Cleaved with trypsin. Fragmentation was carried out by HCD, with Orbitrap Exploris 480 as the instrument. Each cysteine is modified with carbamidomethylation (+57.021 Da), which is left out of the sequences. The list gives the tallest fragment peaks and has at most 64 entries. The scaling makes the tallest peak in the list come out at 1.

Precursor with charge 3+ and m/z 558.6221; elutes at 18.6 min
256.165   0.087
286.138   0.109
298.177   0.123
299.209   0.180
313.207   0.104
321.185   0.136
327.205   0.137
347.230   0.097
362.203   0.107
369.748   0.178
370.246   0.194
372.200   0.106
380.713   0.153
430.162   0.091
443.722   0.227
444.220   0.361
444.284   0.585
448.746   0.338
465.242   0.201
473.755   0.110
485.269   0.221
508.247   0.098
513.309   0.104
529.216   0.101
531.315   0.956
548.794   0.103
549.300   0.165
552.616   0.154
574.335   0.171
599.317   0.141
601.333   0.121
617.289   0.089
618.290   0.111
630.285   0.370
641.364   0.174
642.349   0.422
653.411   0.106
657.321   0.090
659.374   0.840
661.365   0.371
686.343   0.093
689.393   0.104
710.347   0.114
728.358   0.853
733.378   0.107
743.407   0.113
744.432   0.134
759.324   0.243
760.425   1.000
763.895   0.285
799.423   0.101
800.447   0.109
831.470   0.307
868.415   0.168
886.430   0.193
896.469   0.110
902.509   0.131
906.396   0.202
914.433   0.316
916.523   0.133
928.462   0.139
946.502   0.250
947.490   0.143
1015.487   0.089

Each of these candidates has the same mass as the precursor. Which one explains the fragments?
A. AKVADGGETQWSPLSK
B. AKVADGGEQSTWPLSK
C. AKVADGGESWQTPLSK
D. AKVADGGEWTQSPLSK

D, AKVADGGEWTQSPLSK.

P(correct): 99%
Fragment ions:
ion	m/z
y3	347.230
y4	444.284
y5	531.315
y6	659.374
y7	760.425
y7^2	380.713
y8	946.502
y8^2	473.755
b3	299.209
b4	370.246
b5	485.269
b7	599.317
b8	728.358
b9	914.433
b10	1015.487
b10^2	508.247
y5-H2O	513.309
y6-H2O	641.364
y6-NH3	642.349
y6-H2O^2	321.185
y7-NH3^2	372.200
y8-NH3^2	465.242
b8-H2O	710.347
precursor-H2O^3	552.616
internal-VAD	286.138
internal-SPL	298.177